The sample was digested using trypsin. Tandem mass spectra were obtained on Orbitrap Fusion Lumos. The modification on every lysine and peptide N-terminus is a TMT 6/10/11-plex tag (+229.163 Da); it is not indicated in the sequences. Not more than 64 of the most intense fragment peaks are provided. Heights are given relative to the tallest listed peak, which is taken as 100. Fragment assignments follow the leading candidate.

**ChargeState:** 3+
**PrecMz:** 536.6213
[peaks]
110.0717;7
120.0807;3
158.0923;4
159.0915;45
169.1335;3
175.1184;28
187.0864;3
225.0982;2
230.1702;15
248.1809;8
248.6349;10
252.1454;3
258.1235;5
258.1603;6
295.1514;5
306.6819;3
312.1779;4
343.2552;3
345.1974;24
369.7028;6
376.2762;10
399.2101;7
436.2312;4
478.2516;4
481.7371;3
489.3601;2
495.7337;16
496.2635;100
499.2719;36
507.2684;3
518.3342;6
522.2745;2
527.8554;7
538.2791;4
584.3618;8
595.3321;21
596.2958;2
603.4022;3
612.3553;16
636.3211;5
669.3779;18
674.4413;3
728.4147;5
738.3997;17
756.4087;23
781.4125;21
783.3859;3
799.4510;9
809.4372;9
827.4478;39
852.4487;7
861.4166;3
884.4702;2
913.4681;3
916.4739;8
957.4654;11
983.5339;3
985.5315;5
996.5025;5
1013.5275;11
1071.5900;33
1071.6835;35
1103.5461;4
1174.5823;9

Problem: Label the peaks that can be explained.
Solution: 110.0717 = imm. H | 158.0923 = y1-NH3 | 159.0915 = imm. W | 175.1184 = y1 | 225.0982 = int SH | 230.1702 = cleaved tag | 248.6349 = y4++ | 258.1235 = int AW | 295.1514 = y2-NH3 | 312.1779 = y2 | 345.1974 = b1 | 399.2101 = y3 | 478.2516 = y4-H2O | 496.2635 = y4 | 499.2719 = b3 | 584.3618 = a4 | 595.3321 = y5 | 612.3553 = b4 | 669.3779 = b5 | 728.4147 = a6 | 738.3997 = b6-H2O | 756.4087 = b6 | 781.4125 = y6 | 799.4510 = a7 | 809.4372 = b7-H2O | 827.4478 = b7 | 852.4487 = y7 | 985.5315 = a8 | 996.5025 = y9 | 1013.5275 = b8

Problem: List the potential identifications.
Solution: DPGLGSAWVPSHR, almost certain, 99%

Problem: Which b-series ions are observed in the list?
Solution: b1, b3, b4, b5, b6, b7 and b8.